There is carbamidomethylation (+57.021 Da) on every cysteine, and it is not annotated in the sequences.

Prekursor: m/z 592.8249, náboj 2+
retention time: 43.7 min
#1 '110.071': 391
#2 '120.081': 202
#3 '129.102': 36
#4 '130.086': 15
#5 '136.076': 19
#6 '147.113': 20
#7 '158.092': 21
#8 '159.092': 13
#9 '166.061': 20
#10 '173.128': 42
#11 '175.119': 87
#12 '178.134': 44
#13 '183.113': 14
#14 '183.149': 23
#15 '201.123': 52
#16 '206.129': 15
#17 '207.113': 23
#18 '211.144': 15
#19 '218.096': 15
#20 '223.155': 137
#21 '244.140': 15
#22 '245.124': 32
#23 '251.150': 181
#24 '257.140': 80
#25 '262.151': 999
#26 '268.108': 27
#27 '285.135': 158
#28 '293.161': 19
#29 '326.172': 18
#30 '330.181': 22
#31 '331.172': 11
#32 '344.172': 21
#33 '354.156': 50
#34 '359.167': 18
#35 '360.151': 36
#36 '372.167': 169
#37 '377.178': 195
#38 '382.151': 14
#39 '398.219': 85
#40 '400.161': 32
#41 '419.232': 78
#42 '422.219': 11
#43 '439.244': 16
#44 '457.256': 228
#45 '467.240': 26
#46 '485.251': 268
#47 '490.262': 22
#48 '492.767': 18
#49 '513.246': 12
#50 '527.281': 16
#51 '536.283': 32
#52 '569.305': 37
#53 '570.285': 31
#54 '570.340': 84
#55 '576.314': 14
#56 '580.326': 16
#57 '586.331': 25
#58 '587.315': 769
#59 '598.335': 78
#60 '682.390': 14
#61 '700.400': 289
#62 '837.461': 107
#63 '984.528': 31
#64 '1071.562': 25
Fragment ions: y1 at 175.119, y2 at 262.151, y3 at 377.178, y4 at 490.262, y5 at 587.315, y6 at 700.400, y7 at 837.461, y7++ at 419.232, y8 at 984.528, y8++ at 492.767, y9 at 1071.562, y9++ at 536.283, b2 at 201.123, b4 at 485.251, b5 at 598.335, y1-NH3 at 158.092, y2-H2O at 244.140, y2-NH3 at 245.124, y3-H2O at 359.167, y3-NH3 at 360.151, y5-H2O at 569.305, y5-NH3 at 570.285, y6-H2O at 682.390, y9-H2O++ at 527.281, b2-H2O at 183.113, b3-H2O at 330.181, b4-H2O at 467.240, b5-H2O at 580.326, a2 at 173.128, a4 at 457.256, a5 at 570.340, int. LP-CO at 183.149, int. LP at 211.144, int. HL-CO at 223.155, int. HL at 251.150, int. FH-CO at 257.140, int. FH at 285.135, int. PIN[+0.9840] at 326.172, int. SFH-H2O at 354.156, int. SFH at 372.167, int. FHL at 398.219, imm(H) at 110.071, imm(F) at 120.081
Possible sequences: {"ISFHLPIN[+0.9840]SR": 0.99}
Mods: deamidation on N8
Monoisotopic mass: 1183.6350 Da
Share of listed intensity explained: 93%
Protein match: Transmembrane emp24 domain-containing protein 10 (TMED10, P49755)
Residues: 32-41
Protein's organism: Homo sapiens
Measured neutral mass: 1183.635 Da
Stretches of unproven order: none

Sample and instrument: Sample species: Homo sapiens. Conditions of this sample: clinical group: histologically normal; time: fetal; material: testis; extract: SDS-PAGE gel protein fractionation; method: gel fractionation, LTQ Orbitrap Velos; fraction: 22. Peptide fragmentation: HCD.